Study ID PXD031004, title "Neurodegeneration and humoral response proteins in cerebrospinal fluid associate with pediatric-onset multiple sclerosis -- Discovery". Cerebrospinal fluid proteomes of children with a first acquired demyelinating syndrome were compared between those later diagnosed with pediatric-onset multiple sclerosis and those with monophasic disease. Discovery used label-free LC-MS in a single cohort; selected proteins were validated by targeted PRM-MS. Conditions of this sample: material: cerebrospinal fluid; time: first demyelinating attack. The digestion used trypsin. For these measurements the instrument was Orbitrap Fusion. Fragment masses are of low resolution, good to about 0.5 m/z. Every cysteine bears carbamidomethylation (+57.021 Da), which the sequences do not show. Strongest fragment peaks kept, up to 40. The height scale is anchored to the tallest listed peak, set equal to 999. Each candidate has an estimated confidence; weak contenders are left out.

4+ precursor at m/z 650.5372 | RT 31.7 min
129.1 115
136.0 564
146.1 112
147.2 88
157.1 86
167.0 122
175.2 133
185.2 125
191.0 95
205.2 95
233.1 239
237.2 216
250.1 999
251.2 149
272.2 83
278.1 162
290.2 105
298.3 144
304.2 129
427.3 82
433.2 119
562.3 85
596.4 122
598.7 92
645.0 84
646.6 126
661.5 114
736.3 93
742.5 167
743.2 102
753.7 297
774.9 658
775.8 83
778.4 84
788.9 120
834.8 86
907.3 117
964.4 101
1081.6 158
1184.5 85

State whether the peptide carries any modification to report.
Yes, the peptide bears oxidation on M10.

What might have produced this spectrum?
NYPSLELDKM[+15.9949]AHGYGEESEEER - 99%

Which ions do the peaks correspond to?
175.2: y1
304.2: y2
433.2: y3
562.3: y4
778.4: y6
907.3: y7
964.4: y8
1184.5: y10
661.5: y11++
834.8: y14++
742.5: y19+++
774.9: y20+++
278.1: b2
157.1: y1-H2O
250.1: a2
136.0: immonium Y

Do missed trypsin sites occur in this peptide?
The sequence shows 1: after K9.

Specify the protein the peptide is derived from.
Secretogranin-1 (CHGB, P05060), residues 388 to 409.

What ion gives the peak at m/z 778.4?
At m/z 778.4 the ion is y6, which denotes the last 6 residues (ESEEER), charge 1+.

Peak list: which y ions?
y1, y2, y3, y4, y6, y7, y8, y10, y11, y14, y19 and y20.